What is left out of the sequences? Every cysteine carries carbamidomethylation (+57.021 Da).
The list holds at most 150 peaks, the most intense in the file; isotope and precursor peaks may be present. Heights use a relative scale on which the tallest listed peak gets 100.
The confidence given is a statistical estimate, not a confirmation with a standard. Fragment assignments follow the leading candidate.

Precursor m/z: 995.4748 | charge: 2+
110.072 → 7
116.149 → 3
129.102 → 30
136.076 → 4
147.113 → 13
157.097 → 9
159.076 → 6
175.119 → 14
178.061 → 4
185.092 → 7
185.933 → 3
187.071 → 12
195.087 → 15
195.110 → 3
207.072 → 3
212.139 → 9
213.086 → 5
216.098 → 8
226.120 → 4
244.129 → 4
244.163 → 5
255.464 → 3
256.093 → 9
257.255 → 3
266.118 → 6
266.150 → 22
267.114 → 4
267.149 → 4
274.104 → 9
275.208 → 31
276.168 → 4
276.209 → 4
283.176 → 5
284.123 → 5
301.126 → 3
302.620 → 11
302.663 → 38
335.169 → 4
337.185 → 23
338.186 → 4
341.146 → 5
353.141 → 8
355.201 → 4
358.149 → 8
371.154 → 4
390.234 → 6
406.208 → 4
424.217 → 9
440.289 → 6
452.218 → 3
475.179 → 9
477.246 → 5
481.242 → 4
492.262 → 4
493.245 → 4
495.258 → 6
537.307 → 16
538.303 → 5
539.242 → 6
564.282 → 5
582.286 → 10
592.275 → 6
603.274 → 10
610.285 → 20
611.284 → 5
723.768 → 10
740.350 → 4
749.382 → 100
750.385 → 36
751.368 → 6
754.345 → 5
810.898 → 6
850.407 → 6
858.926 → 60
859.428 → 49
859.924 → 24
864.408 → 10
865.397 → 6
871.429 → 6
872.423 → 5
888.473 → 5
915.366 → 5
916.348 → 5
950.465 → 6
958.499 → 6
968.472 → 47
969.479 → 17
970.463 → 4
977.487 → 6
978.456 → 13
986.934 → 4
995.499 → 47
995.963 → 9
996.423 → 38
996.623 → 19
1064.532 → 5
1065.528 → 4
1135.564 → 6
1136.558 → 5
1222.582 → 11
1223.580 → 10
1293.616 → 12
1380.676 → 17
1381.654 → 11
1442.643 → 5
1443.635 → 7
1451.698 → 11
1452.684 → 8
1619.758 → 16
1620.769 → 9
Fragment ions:
- y1, 147.113
- y2, 275.208
- y3, 390.234
- y4, 537.307
- y6, 749.382
- y7, 864.408
- y8, 977.487
- y9, 1064.532
- y10, 1135.564
- y11, 1222.582
- y12, 1293.616
- y13, 1380.676
- y14, 1451.698
- y17++, 858.926
- b2, 187.071
- b3, 274.104
- b4, 371.154
- b6, 539.242
- b7, 610.285
- y1-H2O, 129.102
- y17-NH3++, 850.407
- b3-H2O, 256.093
- b4-H2O, 353.141
- b7-H2O, 592.275
- a2, 159.076
- a7, 582.286
- internal SP-CO, 157.097
- internal SP, 185.092
- internal DP, 213.086
- internal DK, 244.129
- internal PPA, 266.150
- internal PPAA, 337.185
- internal PPAAS, 424.217
- internal DPDF, 475.179
- internal PPAASA, 495.258
- internal PDFDK, 603.274
- y2 13C, 276.209
- internal PPAA 13C, 338.186
- b7 13C, 611.284
- y6 13C, 750.385
- y17++ 13C, 859.428
- y17++ 13C2, 859.924
- y9 13C, 1065.528
- y10 13C, 1136.558
- y11 13C, 1223.580
Match: DASPPAASASASLDPDFDKK
Certainty: secure
Elemental formula: C85H132N22O33
Error: +1.2 ppm
Intensity explained: 55%
Backbone bonds with an ion: 16 of 19
Taxon: Brachypodium distachyon
Measured neutral mass: 1988.935 Da
Cleavage: one end was not made by the enzyme

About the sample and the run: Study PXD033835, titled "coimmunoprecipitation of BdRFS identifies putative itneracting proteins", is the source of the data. Sample from Brachypodium distachyon. Conditions of this sample: material: leaf; health: healthy; extract: co-immunoprecipitation eluate, in-gel trypsin digest. Protein cleavage by trypsin. These are HCD spectra acquired on Q Exactive HF.